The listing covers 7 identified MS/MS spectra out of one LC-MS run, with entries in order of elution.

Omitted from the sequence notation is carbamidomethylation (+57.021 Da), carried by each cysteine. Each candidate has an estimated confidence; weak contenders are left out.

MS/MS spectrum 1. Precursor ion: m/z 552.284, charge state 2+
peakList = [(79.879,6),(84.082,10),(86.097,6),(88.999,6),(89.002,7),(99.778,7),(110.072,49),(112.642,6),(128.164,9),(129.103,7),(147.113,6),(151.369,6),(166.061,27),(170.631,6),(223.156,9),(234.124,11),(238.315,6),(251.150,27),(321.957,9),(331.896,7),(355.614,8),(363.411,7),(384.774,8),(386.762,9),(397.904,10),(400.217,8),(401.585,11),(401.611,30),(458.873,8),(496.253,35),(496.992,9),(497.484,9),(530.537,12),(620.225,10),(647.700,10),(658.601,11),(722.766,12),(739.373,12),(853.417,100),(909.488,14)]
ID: IHNKDAYSR, high, 90%
Modified residues: none
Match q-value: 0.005
From protein: Glyoxalase domain-containing protein 4 (A0A3Q0KBH1)
Neutral mass: 1102.553 Da
Annotation: 84.082 = imm(K-NH3) | 86.097 = imm(L/I) | 110.072 = imm(H) | 223.156 = a2 | 251.150 = b2 | 496.253 = y4 | 739.373 = y6 | 853.417 = y7

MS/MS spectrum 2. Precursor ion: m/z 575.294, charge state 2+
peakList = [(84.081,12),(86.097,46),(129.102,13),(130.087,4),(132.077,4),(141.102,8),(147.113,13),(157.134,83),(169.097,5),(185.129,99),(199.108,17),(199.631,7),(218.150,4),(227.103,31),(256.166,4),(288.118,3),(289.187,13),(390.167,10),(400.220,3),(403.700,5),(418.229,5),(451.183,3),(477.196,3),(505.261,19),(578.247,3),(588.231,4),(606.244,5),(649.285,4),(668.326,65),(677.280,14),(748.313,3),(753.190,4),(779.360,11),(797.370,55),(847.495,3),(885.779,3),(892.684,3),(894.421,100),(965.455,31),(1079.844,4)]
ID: ALAPEYSEAAK, very high, 99%
Modified residues: none
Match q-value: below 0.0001
Neutral mass: 1148.573 Da
Annotation: 84.081 = imm(K-NH3) | 86.097 = imm(L/I) | 129.102 = y1-H2O | 130.087 = y1-NH3 | 141.102 = int AP-CO | 147.113 = y1 | 157.134 = a2 | 169.097 = int AP | 185.129 = b2 | 199.108 = int PE-CO | 218.150 = y2 | 227.103 = int PE | 256.166 = b3 | 288.118 = int SEA | 289.187 = y3 | 390.167 = int PEY | 400.220 = y4-H2O | 418.229 = y4 | 451.183 = int YSEA | 477.196 = int PEYS | 505.261 = y5 | 606.244 = int PEYSE | 668.326 = y6 | 677.280 = int PEYSEA | 779.360 = y7-H2O | 797.370 = y7 | 894.421 = y8 | 965.455 = y9

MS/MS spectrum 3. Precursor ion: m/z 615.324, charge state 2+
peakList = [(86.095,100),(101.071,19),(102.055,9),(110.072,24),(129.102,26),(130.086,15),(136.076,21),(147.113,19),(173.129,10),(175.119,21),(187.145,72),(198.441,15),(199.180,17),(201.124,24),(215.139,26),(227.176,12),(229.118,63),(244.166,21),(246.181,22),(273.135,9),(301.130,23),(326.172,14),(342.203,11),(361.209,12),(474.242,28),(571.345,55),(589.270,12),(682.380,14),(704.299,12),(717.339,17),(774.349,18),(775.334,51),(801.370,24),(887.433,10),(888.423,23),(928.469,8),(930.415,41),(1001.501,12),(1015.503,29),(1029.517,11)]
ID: LSTNDQPIDVK, high, 90%
Modified residues: none
Neutral mass: 1228.633 Da
Annotation: 86.095 = imm(L/I) | 101.071 = imm(Q) | 129.102 = y1-H2O | 130.086 = y1-NH3 | 147.113 = y1 | 173.129 = a2 | 201.124 = b2 | 246.181 = y2 | 326.172 = int PID | 361.209 = y3 | 571.345 = y5 | 682.380 = y6-NH3 | 928.469 = y8 | 1029.517 = y9

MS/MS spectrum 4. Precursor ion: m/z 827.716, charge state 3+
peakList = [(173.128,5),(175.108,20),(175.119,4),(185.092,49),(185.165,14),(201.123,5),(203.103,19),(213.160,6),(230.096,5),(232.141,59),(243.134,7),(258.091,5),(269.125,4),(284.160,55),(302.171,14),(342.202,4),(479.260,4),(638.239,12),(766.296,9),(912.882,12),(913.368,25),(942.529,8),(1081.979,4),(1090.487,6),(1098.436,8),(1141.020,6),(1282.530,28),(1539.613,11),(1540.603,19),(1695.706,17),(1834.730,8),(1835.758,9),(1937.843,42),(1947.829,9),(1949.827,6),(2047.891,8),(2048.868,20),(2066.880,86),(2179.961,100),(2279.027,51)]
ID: TTVIEIERPCPSGQFQCMDGR, very high, 99%
Modified residues: only the fixed ones
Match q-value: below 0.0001
Neutral mass: 2480.126 Da
Annotation: 173.128 = int TV-CO | 175.108 = a2 | 175.119 = y1 | 185.092 = b2-H2O | 185.165 = int VI-CO | 201.123 = int TV | 203.103 = b2 | 213.160 = int VI | 230.096 = int PC-CO | 232.141 = y2 | 243.134 = int IE | 258.091 = int PC | 284.160 = b3-H2O | 302.171 = b3 | 342.202 = int VIE | 638.239 = y5 | 766.296 = y6 | 912.882 = y15^2 | 913.368 = y7 | 942.529 = b8 | 1081.979 = y18-NH3^2 | 1090.487 = y18^2 | 1098.436 = y9 | 1282.530 = y11 | 1539.613 = y13 | 1540.603 = y13+i | 1695.706 = y14 | 1937.843 = y16 | 2048.868 = y17-H2O | 2066.880 = y17 | 2179.961 = y18 | 2279.027 = y19

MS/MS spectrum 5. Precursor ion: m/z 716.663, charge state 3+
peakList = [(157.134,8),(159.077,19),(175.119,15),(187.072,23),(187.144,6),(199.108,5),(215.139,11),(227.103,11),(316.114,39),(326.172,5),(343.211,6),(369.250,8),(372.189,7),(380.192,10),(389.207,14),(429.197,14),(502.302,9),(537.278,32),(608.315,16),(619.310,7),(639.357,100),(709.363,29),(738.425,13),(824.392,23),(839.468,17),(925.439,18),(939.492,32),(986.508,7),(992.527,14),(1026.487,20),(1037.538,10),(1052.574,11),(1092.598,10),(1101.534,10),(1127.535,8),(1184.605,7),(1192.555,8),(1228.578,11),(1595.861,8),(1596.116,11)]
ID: DAEIVSM[Oxidation]SATTTTDTAFGSAR, very high, 99%
Modified residues: oxidation on M7
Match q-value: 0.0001
Neutral mass: 2146.967 Da
Annotation: 159.077 = a2 | 175.119 = y1 | 187.072 = b2 | 316.114 = b3 | 429.197 = b4 | 537.278 = y5 | 608.315 = y6 | 709.363 = y7 | 824.392 = y8 | 925.439 = y9 | 1026.487 = y10 | 1127.535 = y11 | 1228.578 = y12
Likely also present: ALFDM[Oxidation]TVPQAPAR/2 at m/z 716.87, with 343.211 = y3 | 639.357 = y6 | 738.425 = y7 | 839.468 = y8 | 986.508 = y9 | 1101.534 = y10

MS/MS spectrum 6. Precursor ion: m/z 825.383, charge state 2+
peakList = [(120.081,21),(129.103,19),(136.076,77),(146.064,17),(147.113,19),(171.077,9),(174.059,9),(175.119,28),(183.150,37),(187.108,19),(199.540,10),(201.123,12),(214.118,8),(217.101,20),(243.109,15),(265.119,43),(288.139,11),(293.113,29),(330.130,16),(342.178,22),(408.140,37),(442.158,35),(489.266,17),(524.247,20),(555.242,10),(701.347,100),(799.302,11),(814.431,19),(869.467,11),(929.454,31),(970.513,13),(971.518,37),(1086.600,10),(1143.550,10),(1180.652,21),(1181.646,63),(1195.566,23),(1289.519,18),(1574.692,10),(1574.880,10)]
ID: YEDVDVDIPDNDLK, very high, 99%
Modified residues: none
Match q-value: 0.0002
From protein: Putative peptide chain release factor (G4VBH5)
Neutral mass: 1648.751 Da
Annotation: 129.103 = y1-H2O | 136.076 = imm(Y) | 147.113 = y1 | 265.119 = a2 | 293.113 = b2 | 330.130 = int DVD | 408.140 = b3 | 442.158 = int PDND | 489.266 = y4 | 555.242 = int PDNDL | 701.347 = y6 | 814.431 = y7 | 929.454 = y8 | 1143.550 = y10

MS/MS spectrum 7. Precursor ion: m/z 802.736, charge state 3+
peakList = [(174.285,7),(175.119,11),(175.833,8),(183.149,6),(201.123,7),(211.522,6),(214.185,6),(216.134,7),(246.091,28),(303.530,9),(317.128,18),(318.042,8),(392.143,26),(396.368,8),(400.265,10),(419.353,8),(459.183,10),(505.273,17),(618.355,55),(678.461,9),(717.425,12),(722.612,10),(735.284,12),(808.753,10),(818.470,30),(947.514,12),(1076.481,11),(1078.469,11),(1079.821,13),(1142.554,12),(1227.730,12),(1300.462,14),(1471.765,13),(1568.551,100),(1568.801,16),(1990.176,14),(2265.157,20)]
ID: NMAIEVM[Oxidation]GQIQDLETVLTQTR, high, 90%
Modified residues: oxidation on M7
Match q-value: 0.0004
Neutral mass: 2405.186 Da
Annotation: 175.119 = y1 | 246.091 = b2 | 317.128 = b3 | 505.273 = y4 | 618.355 = y5 | 717.425 = y6 | 818.470 = y7 | 947.514 = y8

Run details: The material is from Schistosoma mansoni. enzyme=trypsin.